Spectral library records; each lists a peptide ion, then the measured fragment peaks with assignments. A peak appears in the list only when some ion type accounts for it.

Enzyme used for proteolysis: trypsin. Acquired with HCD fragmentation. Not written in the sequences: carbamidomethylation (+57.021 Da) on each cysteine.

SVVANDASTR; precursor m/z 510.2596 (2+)
143.118 (int. 8) "internal VA-CO" / 158.093 (int. 4) "y(1)-NH3" / 159.113 (int. 100) "a(2)" / 169.098 (int. 1) "b(2)-H2O"
171.113 (int. 8) "internal VA" / 175.119 (int. 11) "y(1)" / 187.108 (int. 50) "b(2)" / 230.078 (int. 1) "internal ND"
259.141 (int. 2) "y(2)-NH3" / 285.157 (int. 1) "internal VAN" / 286.176 (int. 9) "b(3)" / 301.115 (int. 5) "internal AND"
346.173 (int. 2) "y(3)-NH3" / 363.199 (int. 6) "y(3)" / 372.153 (int. 1) "internal ANDA" / 400.184 (int. 1) "internal VAND"
434.237 (int. 34) "y(4)" / 549.264 (int. 15) "y(5)" / 645.296 (int. 1) "y(6)-H2O" / 646.280 (int. 2) "y(6)-NH3"
663.306 (int. 37) "y(6)" / 717.319 (int. 2) "y(7)-NH3" / 734.344 (int. 64) "y(7)" / 816.384 (int. 2) "y(8)-NH3"
833.412 (int. 47) "y(8)"
Est. probability: 99%

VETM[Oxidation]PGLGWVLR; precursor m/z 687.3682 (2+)
102.055 (int. 4) "imm. E" / 159.092 (int. 14) "imm. W" / 175.119 (int. 30) "y(1)" / 201.124 (int. 15) "a(2)"
229.119 (int. 18) "b(2)" / 288.203 (int. 9) "y(2)" / 312.156 (int. 11) "b(3)-H2O" / 330.166 (int. 12) "b(3)"
630.373 (int. 13) "y(5)" / 800.482 (int. 4) "y(7)" / 897.531 (int. 100) "y(8)" / 1081.613 (int. 5) "y(10)-CH4SO"
Est. probability: 99%